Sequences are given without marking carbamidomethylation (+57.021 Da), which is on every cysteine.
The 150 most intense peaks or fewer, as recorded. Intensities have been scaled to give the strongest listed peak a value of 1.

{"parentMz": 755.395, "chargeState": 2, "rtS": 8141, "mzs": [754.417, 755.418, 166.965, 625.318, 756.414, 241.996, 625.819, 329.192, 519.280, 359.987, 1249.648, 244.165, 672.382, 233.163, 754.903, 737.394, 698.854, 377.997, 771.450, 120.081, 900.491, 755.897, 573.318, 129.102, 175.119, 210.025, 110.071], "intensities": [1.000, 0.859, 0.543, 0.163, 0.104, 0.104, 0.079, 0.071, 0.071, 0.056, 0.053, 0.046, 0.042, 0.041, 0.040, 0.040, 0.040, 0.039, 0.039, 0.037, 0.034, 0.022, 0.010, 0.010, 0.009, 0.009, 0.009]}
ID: IFPDHEVVMIPGR (fair); else LFPDHEVVMIPGR (speculative)
Neutral mass: 1508.775 Da
Fragment matches, assuming the first: immonium H at 110.071, immonium F at 120.081, y_1 at 175.119, a_2 at 233.163, y_3 at 329.192, y_9²⁺ at 519.280, y_5 at 573.318, y_11²⁺ at 625.318, y_11²⁺ 13C at 625.819, y_6 at 672.382, y_12²⁺ at 698.854, y_7 at 771.450, y_8 at 900.491, y_11 at 1249.648

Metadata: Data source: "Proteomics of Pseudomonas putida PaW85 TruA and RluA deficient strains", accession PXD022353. organism=Pseudomonas putida KT2440. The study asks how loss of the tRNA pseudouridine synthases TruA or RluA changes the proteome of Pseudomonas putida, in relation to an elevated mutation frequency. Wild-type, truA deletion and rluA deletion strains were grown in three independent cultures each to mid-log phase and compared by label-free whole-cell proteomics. The proteins underwent trypsin digestion. Recorded on LTQ Orbitrap XL.